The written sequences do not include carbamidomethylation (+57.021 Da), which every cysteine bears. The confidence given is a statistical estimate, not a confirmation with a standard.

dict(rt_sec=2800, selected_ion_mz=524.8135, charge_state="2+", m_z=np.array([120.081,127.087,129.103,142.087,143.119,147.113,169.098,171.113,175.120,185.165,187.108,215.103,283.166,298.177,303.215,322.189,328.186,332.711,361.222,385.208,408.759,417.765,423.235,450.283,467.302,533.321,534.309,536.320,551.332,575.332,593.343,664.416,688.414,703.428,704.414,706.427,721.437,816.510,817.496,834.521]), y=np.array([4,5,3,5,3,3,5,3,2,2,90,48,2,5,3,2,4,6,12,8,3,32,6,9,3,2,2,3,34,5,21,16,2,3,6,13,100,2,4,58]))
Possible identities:
* DVLGLTFRK, probability 99%
Mods: none
Molecular formula: C48H81N13O13
Monoisotopic mass: 1047.6077 Da
Intensity explained: 86%
Backbone bonds with an ion: 8 of 8
Taxon: Homo sapiens
Neutral mass: 1047.612 Da
Residues the ladder does not order: none
Assignments: 147.113 [y1] | 303.215 [y2] | 450.283 [y3] | 551.332 [y4] | 664.416 [y5] | 332.711 [y5^2] | 721.437 [y6] | 361.222 [y6^2] | 834.521 [y7] | 417.765 [y7^2] | 467.302 [y8^2] | 215.103 [b2] | 328.186 [b3] | 385.208 [b4] | 129.103 [y1-H2O] | 533.321 [y4-H2O] | 534.309 [y4-NH3] | 703.428 [y6-H2O] | 704.414 [y6-NH3] | 816.510 [y7-H2O] | 817.496 [y7-NH3] | 408.759 [y7-H2O^2] | 187.108 [a2] | 143.119 [internal LG-CO] | 171.113 [internal LG] | 120.081 [immonium F]

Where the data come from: Origin (species): Homo sapiens. Fragmented using HCD.